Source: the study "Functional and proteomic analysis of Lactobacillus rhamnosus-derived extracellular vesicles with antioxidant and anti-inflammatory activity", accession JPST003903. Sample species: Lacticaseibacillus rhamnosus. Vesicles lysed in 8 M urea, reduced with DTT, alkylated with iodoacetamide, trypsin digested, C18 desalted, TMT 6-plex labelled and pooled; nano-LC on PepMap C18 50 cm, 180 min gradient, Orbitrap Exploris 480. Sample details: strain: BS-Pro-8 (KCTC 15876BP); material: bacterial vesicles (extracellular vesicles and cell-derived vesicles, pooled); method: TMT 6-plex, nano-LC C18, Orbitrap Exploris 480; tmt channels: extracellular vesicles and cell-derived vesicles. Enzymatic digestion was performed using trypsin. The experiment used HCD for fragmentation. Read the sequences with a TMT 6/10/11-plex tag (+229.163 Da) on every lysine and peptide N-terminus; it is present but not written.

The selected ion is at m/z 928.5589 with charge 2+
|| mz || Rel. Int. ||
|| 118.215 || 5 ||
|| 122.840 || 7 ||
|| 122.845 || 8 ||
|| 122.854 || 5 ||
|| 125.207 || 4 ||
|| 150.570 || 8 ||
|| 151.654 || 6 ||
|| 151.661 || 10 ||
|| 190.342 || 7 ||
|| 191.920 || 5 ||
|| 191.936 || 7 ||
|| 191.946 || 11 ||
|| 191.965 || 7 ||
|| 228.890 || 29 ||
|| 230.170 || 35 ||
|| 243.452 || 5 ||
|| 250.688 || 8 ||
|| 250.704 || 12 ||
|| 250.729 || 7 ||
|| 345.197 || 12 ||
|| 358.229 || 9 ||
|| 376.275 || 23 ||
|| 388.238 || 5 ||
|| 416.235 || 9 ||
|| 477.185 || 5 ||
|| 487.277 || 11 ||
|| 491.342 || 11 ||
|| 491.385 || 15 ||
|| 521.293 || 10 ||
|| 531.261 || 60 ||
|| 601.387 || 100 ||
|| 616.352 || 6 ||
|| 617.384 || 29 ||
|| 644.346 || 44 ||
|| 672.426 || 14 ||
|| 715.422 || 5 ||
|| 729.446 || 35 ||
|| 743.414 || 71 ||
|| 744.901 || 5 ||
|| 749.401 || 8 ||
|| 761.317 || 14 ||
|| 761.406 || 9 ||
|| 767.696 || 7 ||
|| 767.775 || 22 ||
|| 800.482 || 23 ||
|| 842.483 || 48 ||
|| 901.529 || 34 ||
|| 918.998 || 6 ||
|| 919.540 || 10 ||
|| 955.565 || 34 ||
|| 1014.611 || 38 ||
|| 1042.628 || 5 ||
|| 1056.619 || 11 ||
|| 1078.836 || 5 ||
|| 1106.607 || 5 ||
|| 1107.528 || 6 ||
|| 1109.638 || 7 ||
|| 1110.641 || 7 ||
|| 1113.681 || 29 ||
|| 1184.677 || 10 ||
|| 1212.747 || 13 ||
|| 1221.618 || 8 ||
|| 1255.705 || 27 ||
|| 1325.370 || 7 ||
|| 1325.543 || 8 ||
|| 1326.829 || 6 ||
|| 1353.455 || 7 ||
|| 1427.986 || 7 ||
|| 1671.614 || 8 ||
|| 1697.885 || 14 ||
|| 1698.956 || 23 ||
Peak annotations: {"376.275": "y1", "601.387": "y3", "672.426": "y4", "729.446": "y5", "800.482": "y6", "901.529": "y7", "1014.611": "y8", "1113.681": "y9", "1212.747": "y10", "345.197": "b1", "416.235": "b2", "531.261": "b3", "644.346": "b4", "743.414": "b5", "842.483": "b6", "955.565": "b7", "1056.619": "b8", "1184.677": "b10", "1255.705": "b11", "1109.638": "b9-H2O", "388.238": "a2", "616.352": "a4", "715.422": "a5", "919.540": "precursor-H2O^2+", "230.170": "whole tag", "1110.641": "b9-H2O M+1"}
Leading candidate: DADLVVITAGAPQK (0.90)
Calculated monoisotopic mass: 1855.0821 Da
Mass error: +11.4 ppm
Share of listed intensity explained: 63%
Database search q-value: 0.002